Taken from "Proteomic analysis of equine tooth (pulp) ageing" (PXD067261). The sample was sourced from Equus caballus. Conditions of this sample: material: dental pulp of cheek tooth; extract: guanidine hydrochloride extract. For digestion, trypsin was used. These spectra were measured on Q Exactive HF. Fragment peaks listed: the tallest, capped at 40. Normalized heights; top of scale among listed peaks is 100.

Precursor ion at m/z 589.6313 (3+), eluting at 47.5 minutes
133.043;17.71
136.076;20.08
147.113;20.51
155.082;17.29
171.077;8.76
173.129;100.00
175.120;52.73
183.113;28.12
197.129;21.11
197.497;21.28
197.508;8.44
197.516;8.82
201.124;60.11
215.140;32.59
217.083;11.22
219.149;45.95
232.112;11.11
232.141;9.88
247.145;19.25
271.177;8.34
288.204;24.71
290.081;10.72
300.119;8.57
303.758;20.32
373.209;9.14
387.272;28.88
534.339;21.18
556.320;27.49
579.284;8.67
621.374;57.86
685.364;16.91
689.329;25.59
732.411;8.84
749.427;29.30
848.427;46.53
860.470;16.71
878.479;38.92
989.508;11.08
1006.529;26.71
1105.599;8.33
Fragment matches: y1 = 175.120, y2 = 288.204, y3 = 387.272, y4 = 534.339, y5 = 621.374, y6 = 749.427, y7 = 878.479, y8 = 1006.529, y9 = 1105.599, b2 = 201.124, b4 = 373.209, y2-17 = 271.177, y6-17 = 732.411, y7-18 = 860.470, y8-17 = 989.508, y11-17^2 = 689.329, b2-18 = 183.113, a2 = 173.129, int FV-28 = 219.149, int FV = 247.145, int EC[+57.0215] = 290.081, imm(C(cam)) = 133.043
Best hit: VTATEC[+57.0215]VQEQSFVIR
Probability correct: 0.99
From protein: Integrin beta (ITGB2, A0A5F5PT22); Residues: 516-530; Precursor neutral mass: 1765.872 Da